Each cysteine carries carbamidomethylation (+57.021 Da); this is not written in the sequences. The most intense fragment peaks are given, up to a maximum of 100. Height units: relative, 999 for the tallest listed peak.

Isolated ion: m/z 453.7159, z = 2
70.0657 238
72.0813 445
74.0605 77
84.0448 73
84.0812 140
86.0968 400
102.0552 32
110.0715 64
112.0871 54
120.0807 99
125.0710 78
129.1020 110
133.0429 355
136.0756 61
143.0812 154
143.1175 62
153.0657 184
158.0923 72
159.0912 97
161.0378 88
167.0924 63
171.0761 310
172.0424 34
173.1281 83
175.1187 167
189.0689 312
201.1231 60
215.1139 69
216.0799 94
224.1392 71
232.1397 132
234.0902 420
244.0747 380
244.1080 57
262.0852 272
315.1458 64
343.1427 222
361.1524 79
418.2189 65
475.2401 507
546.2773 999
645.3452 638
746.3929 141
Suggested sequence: CTVAGWGR, firm
Mods: only the fixed ones
Formula: C38H59N13O11S
Monoisotopic mass: 905.4178 Da
Precursor mass error: -0.6 ppm
Share of listed intensity explained: 67%
Bond coverage: 7 of 7
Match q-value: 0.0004
Protein's organism: Homo sapiens
Measured neutral mass: 905.417 Da
Stretches of unproven order: none
Ion assignments: y5 = 546.28, y6 = 645.35, y4 = 475.24, immonium V = 72.08, a2 = 234.09, b2-H2O = 244.07, a1 = 133.04, b2 = 262.09, b3-H2O = 343.14, y1 = 175.12, y7 = 746.39, y2 = 232.14, immonium W = 159.09, internal TV-CO = 173.13, b3 = 361.15, immonium T = 74.06, y1-NH3 = 158.09, y2-NH3 = 215.11, y3 = 418.22, internal AGW = 315.15, internal TV = 201.12, internal GW = 244.11, immonium R-NH3 = 112.09

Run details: The sample is from Homo sapiens. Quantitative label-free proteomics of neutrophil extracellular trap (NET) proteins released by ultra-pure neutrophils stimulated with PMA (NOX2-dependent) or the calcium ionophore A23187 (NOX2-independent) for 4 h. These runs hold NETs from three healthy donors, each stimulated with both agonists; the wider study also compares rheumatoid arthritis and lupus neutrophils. The protease used was trypsin. The instrument used was Q Exactive.